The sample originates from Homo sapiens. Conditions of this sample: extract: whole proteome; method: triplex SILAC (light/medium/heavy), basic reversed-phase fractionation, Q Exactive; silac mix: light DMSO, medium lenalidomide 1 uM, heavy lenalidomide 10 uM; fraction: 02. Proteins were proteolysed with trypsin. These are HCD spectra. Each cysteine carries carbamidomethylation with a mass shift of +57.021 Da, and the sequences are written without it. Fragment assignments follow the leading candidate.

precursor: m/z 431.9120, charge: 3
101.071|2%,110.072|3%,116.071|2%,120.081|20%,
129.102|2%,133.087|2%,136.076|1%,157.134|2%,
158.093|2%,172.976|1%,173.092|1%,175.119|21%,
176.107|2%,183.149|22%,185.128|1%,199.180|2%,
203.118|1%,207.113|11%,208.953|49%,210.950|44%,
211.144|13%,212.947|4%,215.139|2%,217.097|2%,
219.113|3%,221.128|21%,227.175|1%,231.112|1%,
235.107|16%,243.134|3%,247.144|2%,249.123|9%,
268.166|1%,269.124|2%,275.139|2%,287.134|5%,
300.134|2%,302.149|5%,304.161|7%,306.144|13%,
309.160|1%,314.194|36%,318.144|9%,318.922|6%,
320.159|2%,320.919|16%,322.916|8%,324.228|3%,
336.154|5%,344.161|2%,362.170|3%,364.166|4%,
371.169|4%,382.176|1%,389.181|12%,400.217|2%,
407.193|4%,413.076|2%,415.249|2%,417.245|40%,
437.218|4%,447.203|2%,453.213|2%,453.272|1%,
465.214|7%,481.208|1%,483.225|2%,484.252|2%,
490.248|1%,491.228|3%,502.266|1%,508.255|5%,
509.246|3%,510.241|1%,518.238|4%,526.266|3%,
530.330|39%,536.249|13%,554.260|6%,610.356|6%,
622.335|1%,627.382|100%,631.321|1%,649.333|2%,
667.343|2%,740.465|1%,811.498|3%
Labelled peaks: 120.08 is imm. F, 157.13 is int(AI-CO), 158.09 is y1-NH3, 175.12 is y1, 183.15 is int(IP-CO), 185.13 is int(AI), 199.18 is int(LI-CO), 207.11 is int(FS-CO), 211.14 is int(IP), 215.14 is int(IE-CO), 217.10 is int(FS-H2O), 219.11 is int(FA), 221.13 is a2, 227.18 is int(LI), 231.11 is b2-H2O, 235.11 is int(FS), 243.13 is int(IE), 249.12 is b2, 287.13 is y2-NH3, 304.16 is y2, 306.14 is int(SFA), 314.19 is y5²⁺, 318.14 is b3-H2O, 324.23 is int(IPL), 336.15 is b3, 364.17 is int(FSF-H2O), 382.18 is int(FSF), 400.22 is y3-NH3, 417.25 is y3, 453.21 is int(FSFA), 453.27 is int(PLIE), 465.21 is b4-H2O, 483.23 is b4, 526.27 is a5, 530.33 is y4, 536.25 is b5-H2O, 554.26 is b5, 610.36 is y5-NH3, 627.38 is y5, 649.33 is b6-H2O, 667.34 is b6, 740.47 is y6, 811.50 is y7
Top candidate: TFSFAIPLIER
Match probability: 99%
PTMs: none
Molecular formula: C62H96N14O16
Precursor error: +1.0 ppm
Matched intensity: 68%
Measured neutral mass: 1292.714 Da